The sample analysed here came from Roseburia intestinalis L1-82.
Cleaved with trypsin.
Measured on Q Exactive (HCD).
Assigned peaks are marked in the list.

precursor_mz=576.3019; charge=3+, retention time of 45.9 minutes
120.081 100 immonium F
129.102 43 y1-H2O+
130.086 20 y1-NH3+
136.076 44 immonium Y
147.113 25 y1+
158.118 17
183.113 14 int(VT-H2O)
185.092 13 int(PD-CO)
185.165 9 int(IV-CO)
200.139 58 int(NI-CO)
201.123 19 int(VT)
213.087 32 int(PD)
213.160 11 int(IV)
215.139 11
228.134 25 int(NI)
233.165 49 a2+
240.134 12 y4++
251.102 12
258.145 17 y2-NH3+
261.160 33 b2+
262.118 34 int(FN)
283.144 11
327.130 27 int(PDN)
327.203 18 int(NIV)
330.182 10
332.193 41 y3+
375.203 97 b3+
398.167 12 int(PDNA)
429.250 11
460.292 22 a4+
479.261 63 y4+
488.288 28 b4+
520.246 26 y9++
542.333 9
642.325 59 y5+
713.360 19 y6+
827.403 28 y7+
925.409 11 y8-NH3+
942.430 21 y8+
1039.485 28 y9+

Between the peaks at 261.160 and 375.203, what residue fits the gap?
The difference is 114.043, which corresponds to asparagine (N), residue mass 114.043.

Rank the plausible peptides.
LFNIVTPDNAYFGQK, 99%

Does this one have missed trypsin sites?
No missed sites.

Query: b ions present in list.
b2, b3 and b4.

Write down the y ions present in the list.
y1, y3, y4, y5, y6, y7, y8 and y9.